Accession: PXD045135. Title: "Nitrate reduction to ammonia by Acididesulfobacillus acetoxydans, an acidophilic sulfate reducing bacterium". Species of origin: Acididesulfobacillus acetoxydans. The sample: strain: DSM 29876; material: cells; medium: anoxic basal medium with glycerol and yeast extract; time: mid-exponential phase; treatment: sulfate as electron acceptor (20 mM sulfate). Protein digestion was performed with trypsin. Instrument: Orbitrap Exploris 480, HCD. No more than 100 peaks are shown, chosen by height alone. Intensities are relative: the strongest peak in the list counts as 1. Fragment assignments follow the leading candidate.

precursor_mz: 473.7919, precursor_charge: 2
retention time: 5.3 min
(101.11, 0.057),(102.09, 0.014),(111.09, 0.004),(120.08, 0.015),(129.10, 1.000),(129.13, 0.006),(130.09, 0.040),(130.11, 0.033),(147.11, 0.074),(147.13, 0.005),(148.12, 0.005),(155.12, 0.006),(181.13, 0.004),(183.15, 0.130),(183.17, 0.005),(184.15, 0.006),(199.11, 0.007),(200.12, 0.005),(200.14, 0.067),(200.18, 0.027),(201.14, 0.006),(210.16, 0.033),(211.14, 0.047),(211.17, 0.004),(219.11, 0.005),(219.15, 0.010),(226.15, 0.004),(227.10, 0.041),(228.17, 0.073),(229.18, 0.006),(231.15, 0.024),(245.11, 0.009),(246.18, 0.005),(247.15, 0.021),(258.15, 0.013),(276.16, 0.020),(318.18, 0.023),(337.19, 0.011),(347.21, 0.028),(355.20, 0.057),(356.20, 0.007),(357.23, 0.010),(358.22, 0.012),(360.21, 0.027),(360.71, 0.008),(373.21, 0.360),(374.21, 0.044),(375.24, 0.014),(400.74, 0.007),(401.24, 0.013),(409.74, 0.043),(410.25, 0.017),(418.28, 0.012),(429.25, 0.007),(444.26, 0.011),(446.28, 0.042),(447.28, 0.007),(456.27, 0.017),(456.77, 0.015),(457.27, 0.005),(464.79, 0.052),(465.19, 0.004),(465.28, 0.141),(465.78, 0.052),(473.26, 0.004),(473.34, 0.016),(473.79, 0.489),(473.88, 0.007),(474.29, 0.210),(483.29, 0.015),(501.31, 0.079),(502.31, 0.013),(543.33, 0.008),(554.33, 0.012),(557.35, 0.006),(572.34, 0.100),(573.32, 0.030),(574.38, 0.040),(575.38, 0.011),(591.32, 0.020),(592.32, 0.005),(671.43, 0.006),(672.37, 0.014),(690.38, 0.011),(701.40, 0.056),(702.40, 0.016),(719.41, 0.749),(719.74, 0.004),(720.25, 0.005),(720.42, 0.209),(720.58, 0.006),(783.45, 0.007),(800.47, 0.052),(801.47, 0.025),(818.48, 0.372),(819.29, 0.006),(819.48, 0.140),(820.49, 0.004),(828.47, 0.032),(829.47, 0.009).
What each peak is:
- 147.11: y1+ +K
- 276.16: y2+ +E
- 373.21: y3+ +P
- 501.31: y4+ +K
- 572.34: y5+ +A
- 719.41: y6+ +F
- 360.21: y6++
- 818.48: y7+ +V
- 409.74: y7++
- 228.17: b2+ +KV
- 375.24: b3+ +F
- 446.28: b4+ +A
- 671.43: b6+ +KP
- 800.47: b7+ +E
- 400.74: b7++
- 129.10: y1-H2O+
- 130.09: y1-NH3+
- 258.15: y2-H2O+
- 355.20: y3-H2O+
- 483.29: y4-H2O+
- 554.33: y5-H2O+
- 701.40: y6-H2O+
- 401.24: y7-NH3++
- 210.16: b2-H2O+
- 211.14: b2-NH3+
- 357.23: b3-H2O+
- 358.22: b3-NH3+
- 429.25: b4-NH3+
- 557.35: b5-NH3+
- 783.45: b7-NH3+
- 101.11: a1+
- 200.18: a2+
- 418.28: a4+
- 464.79: precursor-H2O++
- 465.28: precursor-NH3++
- 473.79: precursor++
- 199.11: int. PE-CO
- 200.14: int. AK
- 219.11: int. FA
- 219.15: int. VF-CO
- 227.10: int. PE
- 247.15: int. VF
- 318.18: int. VFA
- 120.08: Imm-F
- 130.11: y1-H2O+ M+1
- 148.12: y1+ M+1
- 201.14: int. AK M+1
- 229.18: b2+ M+1
- 356.20: y3-H2O+ M+1
- 360.71: y6++ M+1
- 374.21: y3+ M+1
- 410.25: y7++ M+1
- 447.28: b4+ M+1
- 465.78: precursor-NH3++ M+1
- 474.29: precursor++ M+1
- 502.31: y4+ M+1
- 702.40: y6-H2O+ M+1
- 720.42: y6+ M+1
- 801.47: b7+ M+1
- 819.48: y7+ M+1
- 820.49: y7+ M+2
Top candidate: KVFAKPEK - 99%
Chemical formula: C45H75N11O11
Explained intensity: 90%
Protein: Ferritin- like diiron domain protein (DEACI_0923, A0A8S0WWG6)
Protein positions: 132-139
Organism: Acididesulfobacillus acetoxydans
Observed mass: 945.569 Da